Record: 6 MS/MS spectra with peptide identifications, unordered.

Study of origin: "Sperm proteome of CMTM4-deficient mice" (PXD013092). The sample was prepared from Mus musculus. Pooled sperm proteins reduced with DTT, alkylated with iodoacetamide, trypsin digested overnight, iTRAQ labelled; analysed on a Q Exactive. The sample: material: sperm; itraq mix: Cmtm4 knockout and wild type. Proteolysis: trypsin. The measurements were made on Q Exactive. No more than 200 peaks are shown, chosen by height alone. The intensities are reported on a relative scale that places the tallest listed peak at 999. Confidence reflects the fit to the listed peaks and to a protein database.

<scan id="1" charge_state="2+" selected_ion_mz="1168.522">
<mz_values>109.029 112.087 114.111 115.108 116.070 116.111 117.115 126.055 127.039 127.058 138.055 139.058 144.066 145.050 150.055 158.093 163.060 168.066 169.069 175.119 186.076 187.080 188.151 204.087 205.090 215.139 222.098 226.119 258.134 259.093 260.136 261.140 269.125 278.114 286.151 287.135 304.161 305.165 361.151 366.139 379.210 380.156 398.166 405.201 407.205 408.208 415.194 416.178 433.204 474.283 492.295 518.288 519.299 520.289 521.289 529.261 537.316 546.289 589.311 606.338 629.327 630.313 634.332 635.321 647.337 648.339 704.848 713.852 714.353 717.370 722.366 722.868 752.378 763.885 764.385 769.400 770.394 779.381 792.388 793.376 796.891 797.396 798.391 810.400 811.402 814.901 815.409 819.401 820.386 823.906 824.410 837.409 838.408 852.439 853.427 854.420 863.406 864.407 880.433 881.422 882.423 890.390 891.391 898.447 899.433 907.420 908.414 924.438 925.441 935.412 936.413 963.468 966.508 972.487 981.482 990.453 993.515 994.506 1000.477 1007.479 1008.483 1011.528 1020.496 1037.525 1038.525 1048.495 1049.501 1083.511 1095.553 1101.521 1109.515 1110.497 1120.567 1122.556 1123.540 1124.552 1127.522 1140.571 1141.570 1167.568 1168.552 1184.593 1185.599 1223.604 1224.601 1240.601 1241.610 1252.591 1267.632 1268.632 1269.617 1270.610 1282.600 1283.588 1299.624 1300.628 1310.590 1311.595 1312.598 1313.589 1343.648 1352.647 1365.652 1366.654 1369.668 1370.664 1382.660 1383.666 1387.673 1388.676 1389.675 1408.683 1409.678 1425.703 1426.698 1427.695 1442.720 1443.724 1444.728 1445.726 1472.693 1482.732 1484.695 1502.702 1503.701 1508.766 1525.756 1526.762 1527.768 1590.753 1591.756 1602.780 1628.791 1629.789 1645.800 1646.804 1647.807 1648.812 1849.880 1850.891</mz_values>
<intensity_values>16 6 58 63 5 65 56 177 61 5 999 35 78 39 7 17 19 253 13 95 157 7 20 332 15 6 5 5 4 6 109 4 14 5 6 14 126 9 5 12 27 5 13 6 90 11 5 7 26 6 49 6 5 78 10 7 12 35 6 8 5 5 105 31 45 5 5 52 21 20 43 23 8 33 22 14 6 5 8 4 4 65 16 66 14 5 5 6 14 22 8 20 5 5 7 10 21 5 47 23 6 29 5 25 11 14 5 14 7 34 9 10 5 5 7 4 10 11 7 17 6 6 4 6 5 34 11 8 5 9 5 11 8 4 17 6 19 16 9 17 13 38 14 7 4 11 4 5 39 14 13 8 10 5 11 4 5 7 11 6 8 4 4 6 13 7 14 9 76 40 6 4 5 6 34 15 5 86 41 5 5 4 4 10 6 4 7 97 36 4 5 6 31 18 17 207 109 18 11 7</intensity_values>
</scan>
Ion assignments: 175.119 = y1, 304.161 = y2, 433.204 = y3, 546.289 = y4, 647.337 = y5, 810.400 = y6, 924.438 = y7, 1184.593 = y9, 260.136 = b1, 407.205 = b2, 520.289 = b3, 634.332 = b4, 797.396 = b5, 898.447 = b6, 1140.571 = b8, 1269.617 = b9, 158.093 = y1-NH3, 286.151 = y2-H2O, 287.135 = y2-NH3, 415.194 = y3-H2O, 907.420 = y7-NH3, 880.433 = b6-H2O, 881.422 = b6-NH3, 994.506 = b7-NH3, 1123.540 = b8-NH3, 379.210 = a2, 492.295 = a3, 606.338 = a4, 769.400 = a5, 1241.610 = a9, 138.055 = oxonium HexNAc fragment, 144.066 = oxonium HexNAc fragment, 168.066 = oxonium HexNAc-2H2O, 186.076 = oxonium HexNAc-H2O, 204.087 = oxonium HexNAc, 366.139 = oxonium HexHexNAc, 722.366 = Y0 2+, 823.906 = Y1 2+, 1443.724 = Y0, 1646.804 = Y1, 1849.880 = Y2, 215.139 = int TL, 259.093 = int EE, 278.114 = int NY, 112.087 = imm R-NH3, 114.111 = reporter ion, 115.108 = reporter ion, 116.111 = reporter ion, 117.115 = reporter ion, 139.058 = oxonium HexNAc fragment iso1, 169.069 = oxonium HexNAc-2H2O iso1, 187.080 = oxonium HexNAc-H2O iso1, 205.090 = oxonium HexNAc iso1, 261.140 = b1 iso1, 305.165 = y2 iso1, 408.208 = b2 iso1, 521.289 = b3 iso1, 648.339 = y5 iso1, 722.868 = Y0 2+ iso1, 811.402 = y6 iso1, 824.410 = Y1 2+ iso1, 882.423 = b6-NH3 iso1, 925.441 = y7 iso1, 1124.552 = b8-NH3 iso1, 1141.570 = b8 iso1, 1185.599 = y9 iso1, 1270.610 = b9 iso1, 1444.728 = Y0 iso1, 1445.726 = Y0 iso2, 1647.807 = Y1 iso1, 1648.812 = Y1 iso2, 1850.891 = Y2 iso1
Candidate sequences:
1) (itraq4)-DFLN(HexNAc2Hex3)YTLEER, 0.90
Cleavages seen: 9 of 9

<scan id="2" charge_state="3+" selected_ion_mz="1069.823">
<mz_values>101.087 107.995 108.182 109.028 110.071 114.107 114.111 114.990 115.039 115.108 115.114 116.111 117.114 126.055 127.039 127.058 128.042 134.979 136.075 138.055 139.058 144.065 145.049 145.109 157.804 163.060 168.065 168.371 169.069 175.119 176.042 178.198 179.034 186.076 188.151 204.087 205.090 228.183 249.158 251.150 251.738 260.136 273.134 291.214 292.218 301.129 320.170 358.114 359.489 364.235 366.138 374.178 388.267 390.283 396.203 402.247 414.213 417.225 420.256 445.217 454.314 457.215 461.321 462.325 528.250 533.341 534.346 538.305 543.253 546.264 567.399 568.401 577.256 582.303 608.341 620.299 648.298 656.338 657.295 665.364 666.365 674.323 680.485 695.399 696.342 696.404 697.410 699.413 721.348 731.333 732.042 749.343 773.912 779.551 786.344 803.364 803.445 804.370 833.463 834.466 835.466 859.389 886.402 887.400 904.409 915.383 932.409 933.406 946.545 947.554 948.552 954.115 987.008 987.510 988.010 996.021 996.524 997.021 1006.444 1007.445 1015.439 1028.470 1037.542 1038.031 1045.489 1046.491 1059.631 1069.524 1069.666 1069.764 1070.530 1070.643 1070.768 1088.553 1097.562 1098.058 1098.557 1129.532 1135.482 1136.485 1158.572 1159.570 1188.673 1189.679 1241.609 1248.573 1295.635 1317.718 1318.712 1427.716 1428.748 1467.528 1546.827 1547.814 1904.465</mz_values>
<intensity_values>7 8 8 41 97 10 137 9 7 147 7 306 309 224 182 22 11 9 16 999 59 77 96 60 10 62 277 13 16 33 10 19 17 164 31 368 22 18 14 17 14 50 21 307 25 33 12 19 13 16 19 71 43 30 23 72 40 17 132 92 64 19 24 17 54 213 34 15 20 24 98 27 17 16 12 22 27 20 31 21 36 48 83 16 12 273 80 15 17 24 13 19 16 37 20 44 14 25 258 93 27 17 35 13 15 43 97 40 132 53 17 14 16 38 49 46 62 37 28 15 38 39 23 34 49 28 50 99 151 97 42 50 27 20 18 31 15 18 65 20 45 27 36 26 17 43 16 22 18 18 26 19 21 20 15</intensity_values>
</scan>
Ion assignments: 291.214 = y1, 420.256 = y2, 533.341 = y3, 696.404 = y4, 833.463 = y5, 946.545 = y6, 1059.631 = y7, 1188.673 = y8, 1317.718 = y9, 1546.827 = y11, 773.912 = y11 2+, 260.136 = b1, 374.178 = b2, 445.217 = b3, 546.264 = b4, 674.323 = b5, 803.364 = b6, 932.409 = b7, 1045.489 = b8, 1158.572 = b9, 1295.635 = b10, 402.247 = y2-H2O, 1428.748 = y10-NH3, 528.250 = b4-H2O, 657.295 = b5-NH3, 786.344 = b6-NH3, 915.383 = b7-NH3, 1028.470 = b8-NH3, 417.225 = a3, 904.409 = a7, 138.055 = oxonium HexNAc fragment, 144.065 = oxonium HexNAc fragment, 168.065 = oxonium HexNAc-2H2O, 186.076 = oxonium HexNAc-H2O, 204.087 = oxonium HexNAc, 366.138 = oxonium HexHexNAc, 996.021 = Y0 2+, 1097.562 = Y1 2+, 251.150 = int LH, 273.134 = int HY-CO, 301.129 = int HY, 364.235 = int ILH, 414.213 = int LHY, 543.253 = int HYLE, 110.071 = imm H, 136.075 = imm Y, 145.109 = whole tag, 114.107 = reporter ion, 114.111 = reporter ion, 115.108 = reporter ion, 115.114 = reporter ion, 116.111 = reporter ion, 117.114 = reporter ion, 139.058 = oxonium HexNAc fragment iso1, 169.069 = oxonium HexNAc-2H2O iso1, 205.090 = oxonium HexNAc iso1, 292.218 = y1 iso1, 534.346 = y3 iso1, 697.410 = y4 iso1, 804.370 = b6 iso1, 834.466 = y5 iso1, 835.466 = y5 iso2, 933.406 = b7 iso1, 947.554 = y6 iso1, 948.552 = y6 iso2, 996.524 = Y0 2+ iso1, 997.021 = Y0 2+ iso2, 1046.491 = b8 iso1, 1098.058 = Y1 2+ iso1, 1098.557 = Y1 2+ iso2, 1159.570 = b9 iso1, 1189.679 = y8 iso1, 1318.712 = y9 iso1
Candidate sequences:
1) (itraq4)-DN(HexNAc2Hex5)ATQEEILHYLEK(itraq4), 0.90
Cleavages seen: 13 of 13

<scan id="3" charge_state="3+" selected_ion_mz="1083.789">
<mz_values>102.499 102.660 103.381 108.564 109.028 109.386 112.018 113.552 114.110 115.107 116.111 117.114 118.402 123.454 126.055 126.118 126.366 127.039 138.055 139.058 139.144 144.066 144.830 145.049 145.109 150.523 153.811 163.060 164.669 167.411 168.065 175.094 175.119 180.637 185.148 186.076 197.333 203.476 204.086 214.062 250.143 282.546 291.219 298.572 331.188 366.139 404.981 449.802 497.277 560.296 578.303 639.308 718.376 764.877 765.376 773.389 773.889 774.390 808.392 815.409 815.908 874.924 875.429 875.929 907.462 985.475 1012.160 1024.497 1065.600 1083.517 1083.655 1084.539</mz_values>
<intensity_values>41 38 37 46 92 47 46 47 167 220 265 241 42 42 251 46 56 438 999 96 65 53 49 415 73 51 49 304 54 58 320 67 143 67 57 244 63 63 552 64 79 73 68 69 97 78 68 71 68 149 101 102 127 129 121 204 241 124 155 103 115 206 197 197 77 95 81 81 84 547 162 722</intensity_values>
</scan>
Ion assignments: 175.119 = y1, 578.303 = y4, 808.392 = y6, 907.462 = y7, 331.188 = b1, 639.308 = b4, 560.296 = y4-H2O, 497.277 = a3, 138.055 = oxonium HexNAc fragment, 144.066 = oxonium HexNAc fragment, 168.065 = oxonium HexNAc-2H2O, 186.076 = oxonium HexNAc-H2O, 204.086 = oxonium HexNAc, 366.139 = oxonium HexHexNAc, 773.389 = Y0 2+, 874.924 = Y1 2+, 145.109 = whole tag, 114.110 = reporter ion, 115.107 = reporter ion, 116.111 = reporter ion, 117.114 = reporter ion, 139.058 = oxonium HexNAc fragment iso1, 773.889 = Y0 2+ iso1, 774.390 = Y0 2+ iso2, 875.429 = Y1 2+ iso1, 875.929 = Y1 2+ iso2
Candidate sequences:
1) (itraq4)-WGHN(HexNAc2Hex8)VTEFQQR via the M+1 peak, 0.90
Cleavages seen: 5 of 10

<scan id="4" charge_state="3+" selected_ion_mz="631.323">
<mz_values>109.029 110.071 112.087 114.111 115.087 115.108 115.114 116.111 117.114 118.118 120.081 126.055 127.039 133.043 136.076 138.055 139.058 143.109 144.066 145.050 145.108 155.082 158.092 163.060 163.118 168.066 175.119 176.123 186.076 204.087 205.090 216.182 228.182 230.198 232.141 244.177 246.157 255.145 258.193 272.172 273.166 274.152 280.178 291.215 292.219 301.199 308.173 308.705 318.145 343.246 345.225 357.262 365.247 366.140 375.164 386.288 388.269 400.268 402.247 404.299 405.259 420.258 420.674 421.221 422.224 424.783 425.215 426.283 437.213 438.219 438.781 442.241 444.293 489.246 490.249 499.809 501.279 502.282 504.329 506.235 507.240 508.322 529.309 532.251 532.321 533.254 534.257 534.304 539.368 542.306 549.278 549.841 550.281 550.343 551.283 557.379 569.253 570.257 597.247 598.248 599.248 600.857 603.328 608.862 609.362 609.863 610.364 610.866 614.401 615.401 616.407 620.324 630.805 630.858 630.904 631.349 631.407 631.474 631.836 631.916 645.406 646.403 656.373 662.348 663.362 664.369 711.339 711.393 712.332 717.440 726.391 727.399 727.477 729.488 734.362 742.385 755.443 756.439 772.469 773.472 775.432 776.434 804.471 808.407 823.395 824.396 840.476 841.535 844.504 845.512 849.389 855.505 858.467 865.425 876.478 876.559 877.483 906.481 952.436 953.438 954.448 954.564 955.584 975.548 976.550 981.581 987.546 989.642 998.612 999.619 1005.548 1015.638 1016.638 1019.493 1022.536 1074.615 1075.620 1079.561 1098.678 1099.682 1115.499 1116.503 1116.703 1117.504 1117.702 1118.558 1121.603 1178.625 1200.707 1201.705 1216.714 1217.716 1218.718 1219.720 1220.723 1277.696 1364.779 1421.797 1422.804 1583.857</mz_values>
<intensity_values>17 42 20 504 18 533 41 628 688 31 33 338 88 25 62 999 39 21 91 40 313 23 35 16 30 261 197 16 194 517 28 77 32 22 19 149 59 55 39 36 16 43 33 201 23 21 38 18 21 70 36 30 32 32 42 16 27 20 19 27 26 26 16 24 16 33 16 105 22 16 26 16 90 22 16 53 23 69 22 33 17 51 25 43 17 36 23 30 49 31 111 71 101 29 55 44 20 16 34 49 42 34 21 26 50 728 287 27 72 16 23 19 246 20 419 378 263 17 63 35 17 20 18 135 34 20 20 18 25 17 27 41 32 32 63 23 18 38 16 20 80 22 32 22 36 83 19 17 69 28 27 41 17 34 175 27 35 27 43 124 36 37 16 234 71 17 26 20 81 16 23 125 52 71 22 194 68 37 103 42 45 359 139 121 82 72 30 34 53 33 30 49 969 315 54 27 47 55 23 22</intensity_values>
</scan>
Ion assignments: 175.119 = y1, 244.177 = b1, 343.246 = b2, 444.293 = b3, 557.379 = b4, 614.401 = b5, 727.477 = b6, 158.092 = y1-NH3, 426.283 = b3-H2O, 539.368 = b4-H2O, 216.182 = a1, 138.055 = oxonium HexNAc fragment, 144.066 = oxonium HexNAc fragment, 168.066 = oxonium HexNAc-2H2O, 186.076 = oxonium HexNAc-H2O, 204.087 = oxonium HexNAc, 366.140 = oxonium HexHexNAc, 508.322 = Y0 2+, 609.863 = Y1 2+, 1015.638 = Y0, 1218.718 = Y1, 1364.779 = Y1+Fuc, 1421.797 = Y2, 112.087 = imm R-NH3, 145.108 = whole tag, 114.111 = reporter ion, 115.108 = reporter ion, 115.114 = reporter ion, 116.111 = reporter ion, 117.114 = reporter ion, 118.118 = reporter ion iso1, 139.058 = oxonium HexNAc fragment iso1, 176.123 = y1 iso1, 205.090 = oxonium HexNAc iso1, 610.364 = Y1 2+ iso1, 610.866 = Y1 2+ iso2, 615.401 = b5 iso1, 1016.638 = Y0 iso1, 1219.720 = Y1 iso1, 1220.723 = Y1 iso2, 1422.804 = Y2 iso1
Candidate sequences:
1) (itraq4)-VVTLGLN(HexNAc2Hex2Fuc1)R, 0.90
Cleavages seen: 7 of 7

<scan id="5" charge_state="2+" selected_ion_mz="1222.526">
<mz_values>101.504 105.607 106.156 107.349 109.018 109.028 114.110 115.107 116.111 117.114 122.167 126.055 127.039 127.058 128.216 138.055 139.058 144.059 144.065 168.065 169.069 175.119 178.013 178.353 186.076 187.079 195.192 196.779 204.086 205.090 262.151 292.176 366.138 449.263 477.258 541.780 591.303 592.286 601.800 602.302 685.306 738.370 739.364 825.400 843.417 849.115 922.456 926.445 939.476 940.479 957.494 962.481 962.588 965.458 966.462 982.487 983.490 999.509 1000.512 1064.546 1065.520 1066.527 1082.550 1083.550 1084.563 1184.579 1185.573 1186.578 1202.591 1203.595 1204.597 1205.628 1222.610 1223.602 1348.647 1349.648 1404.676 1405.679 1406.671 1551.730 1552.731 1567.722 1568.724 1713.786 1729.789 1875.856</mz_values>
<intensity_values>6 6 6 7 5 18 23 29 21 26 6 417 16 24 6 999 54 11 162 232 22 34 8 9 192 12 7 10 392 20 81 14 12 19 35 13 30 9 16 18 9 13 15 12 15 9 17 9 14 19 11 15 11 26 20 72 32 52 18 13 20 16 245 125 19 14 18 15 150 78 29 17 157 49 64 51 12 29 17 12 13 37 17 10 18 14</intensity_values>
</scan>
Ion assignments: 175.119 = y1, 262.151 = y2, 292.176 = b1, 477.258 = b3, 591.303 = b4, 738.370 = b5, 825.400 = b6, 449.263 = a3, 138.055 = oxonium HexNAc fragment, 144.065 = oxonium HexNAc fragment, 168.065 = oxonium HexNAc-2H2O, 186.076 = oxonium HexNAc-H2O, 204.086 = oxonium HexNAc, 366.138 = oxonium HexHexNAc, 601.800 = Y1 2+, 999.509 = Y0, 1202.591 = Y1, 1348.647 = Y1+Fuc, 1405.679 = Y2, 1551.730 = Y2+Fuc, 1567.722 = Y3, 1729.789 = Y4, 114.110 = reporter ion, 115.107 = reporter ion, 116.111 = reporter ion, 117.114 = reporter ion, 139.058 = oxonium HexNAc fragment iso1, 169.069 = oxonium HexNAc-2H2O iso1, 187.079 = oxonium HexNAc-H2O iso1, 205.090 = oxonium HexNAc iso1, 602.302 = Y1 2+ iso1, 1000.512 = Y0 iso1, 1203.595 = Y1 iso1, 1204.597 = Y1 iso2, 1349.648 = Y1+Fuc iso1, 1406.671 = Y2 iso1, 1552.731 = Y2+Fuc iso1, 1568.724 = Y3 iso1
Candidate sequences:
1) (itraq4)-FGQN(HexNAc4Hex3Fuc1)FSR, 0.90
Cleavages seen: 5 of 6

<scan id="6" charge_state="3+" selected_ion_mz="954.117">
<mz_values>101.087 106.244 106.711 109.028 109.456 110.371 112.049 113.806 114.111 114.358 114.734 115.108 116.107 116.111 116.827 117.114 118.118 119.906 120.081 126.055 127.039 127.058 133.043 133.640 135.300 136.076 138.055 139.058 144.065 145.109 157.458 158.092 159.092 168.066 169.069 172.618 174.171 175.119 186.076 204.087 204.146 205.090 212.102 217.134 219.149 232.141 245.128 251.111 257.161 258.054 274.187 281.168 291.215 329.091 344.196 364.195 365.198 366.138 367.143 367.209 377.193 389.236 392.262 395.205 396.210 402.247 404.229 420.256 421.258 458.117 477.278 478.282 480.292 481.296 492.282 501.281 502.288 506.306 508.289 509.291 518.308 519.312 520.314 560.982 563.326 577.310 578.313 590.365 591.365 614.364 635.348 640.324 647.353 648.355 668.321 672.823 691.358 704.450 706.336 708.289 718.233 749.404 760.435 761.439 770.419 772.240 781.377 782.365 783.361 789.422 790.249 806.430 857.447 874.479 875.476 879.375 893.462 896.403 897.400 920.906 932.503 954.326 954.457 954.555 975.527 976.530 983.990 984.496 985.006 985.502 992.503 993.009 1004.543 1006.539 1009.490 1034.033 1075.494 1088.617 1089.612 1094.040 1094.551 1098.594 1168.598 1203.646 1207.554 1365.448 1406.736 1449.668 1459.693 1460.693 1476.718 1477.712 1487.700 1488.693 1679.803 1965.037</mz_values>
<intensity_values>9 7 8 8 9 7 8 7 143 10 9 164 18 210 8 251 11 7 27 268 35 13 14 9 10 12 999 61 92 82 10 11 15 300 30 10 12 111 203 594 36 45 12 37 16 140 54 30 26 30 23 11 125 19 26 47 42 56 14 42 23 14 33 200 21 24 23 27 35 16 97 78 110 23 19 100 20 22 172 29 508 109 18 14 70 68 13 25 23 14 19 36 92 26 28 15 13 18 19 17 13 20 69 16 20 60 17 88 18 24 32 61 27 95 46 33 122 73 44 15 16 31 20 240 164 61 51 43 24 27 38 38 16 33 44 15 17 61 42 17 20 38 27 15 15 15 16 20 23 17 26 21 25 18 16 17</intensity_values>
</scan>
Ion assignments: 175.119 = y1, 274.187 = y2, 421.258 = y3, 518.308 = y4, 647.353 = y5, 760.435 = y6, 874.479 = y7, 975.527 = y8, 1088.617 = y9, 1476.718 = y12, 232.141 = b1, 395.205 = b2, 508.289 = b3, 668.321 = b4, 782.365 = b5, 896.403 = b6, 1009.490 = b7, 257.161 = y2-NH3, 404.229 = y3-NH3, 501.281 = y4-NH3, 857.447 = y7-NH3, 1459.693 = y12-NH3, 377.193 = b2-H2O, 879.375 = b6-NH3, 1207.554 = b9-NH3, 1449.668 = b11-NH3, 204.146 = a1, 367.209 = a2, 480.292 = a3, 640.324 = a4, 138.055 = oxonium HexNAc fragment, 144.065 = oxonium HexNAc fragment, 168.066 = oxonium HexNAc-2H2O, 186.076 = oxonium HexNAc-H2O, 204.087 = oxonium HexNAc, 366.138 = oxonium HexHexNAc, 992.503 = Y0 2+, 1094.040 = Y1 2+, 217.134 = int PF-CO, 245.128 = int PF, 344.196 = int PFV, 120.081 = imm F, 133.043 = imm C(cam), 136.076 = imm Y, 145.109 = whole tag, 114.111 = reporter ion, 115.108 = reporter ion, 116.107 = reporter ion, 116.111 = reporter ion, 117.114 = reporter ion, 118.118 = reporter ion iso1, 139.058 = oxonium HexNAc fragment iso1, 169.069 = oxonium HexNAc-2H2O iso1, 205.090 = oxonium HexNAc iso1, 367.143 = oxonium HexHexNAc iso1, 396.210 = b2 iso1, 481.296 = a3 iso1, 502.288 = y4-NH3 iso1, 509.291 = b3 iso1, 519.312 = y4 iso1, 520.314 = y4 iso2, 648.355 = y5 iso1, 761.439 = y6 iso1, 875.476 = y7 iso1, 897.400 = b6 iso1, 976.530 = y8 iso1, 993.009 = Y0 2+ iso1, 1089.612 = y9 iso1, 1094.551 = Y1 2+ iso1, 1460.693 = y12-NH3 iso1, 1477.712 = y12 iso1
Candidate sequences:
1) (itraq4)-SYLC(cam)NNLTNLEPFVR, glycosylated (about 876 Da of glycan, composition uncertain), 0.90